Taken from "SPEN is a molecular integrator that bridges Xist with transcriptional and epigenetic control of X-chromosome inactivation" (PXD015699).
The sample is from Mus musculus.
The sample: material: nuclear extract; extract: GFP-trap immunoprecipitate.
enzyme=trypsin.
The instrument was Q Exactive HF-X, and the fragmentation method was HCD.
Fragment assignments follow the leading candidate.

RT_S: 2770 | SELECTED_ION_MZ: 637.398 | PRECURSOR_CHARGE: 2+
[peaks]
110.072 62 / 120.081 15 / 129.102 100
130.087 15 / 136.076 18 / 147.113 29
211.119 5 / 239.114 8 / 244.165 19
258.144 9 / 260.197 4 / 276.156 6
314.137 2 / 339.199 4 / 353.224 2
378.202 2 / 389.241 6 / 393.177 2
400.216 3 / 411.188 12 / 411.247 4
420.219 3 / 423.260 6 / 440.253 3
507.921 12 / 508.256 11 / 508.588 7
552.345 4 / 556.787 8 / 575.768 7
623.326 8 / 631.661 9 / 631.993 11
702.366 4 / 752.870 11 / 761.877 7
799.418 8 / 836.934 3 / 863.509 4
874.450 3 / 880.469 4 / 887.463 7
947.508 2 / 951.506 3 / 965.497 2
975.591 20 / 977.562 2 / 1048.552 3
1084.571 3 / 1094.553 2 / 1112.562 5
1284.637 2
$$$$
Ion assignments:
y1 +K: 147.113
y2 +L: 260.197
y3 +Y: 423.260
y8: 975.591
y9²⁺ +K: 552.345
y1-H2O: 129.102
y1-NH3: 130.087
Y immonium: 136.076
Best candidate: GLKPIQTIYLK (99%)
Mods: none; Calculated mass: 1272.7806 Da; Intensity explained: 39%; Protein: Dual specificity protein kinase TTK (Ttk, P35761); Position in protein: 347-357; Protein's organism: Mus musculus
Likely also present: HTQIRPTMFPPTDLEK (3+), giving b2 239.114, y2 276.156, y3 389.241, y6 702.366, y7 799.418, b8 965.497, b9 1112.562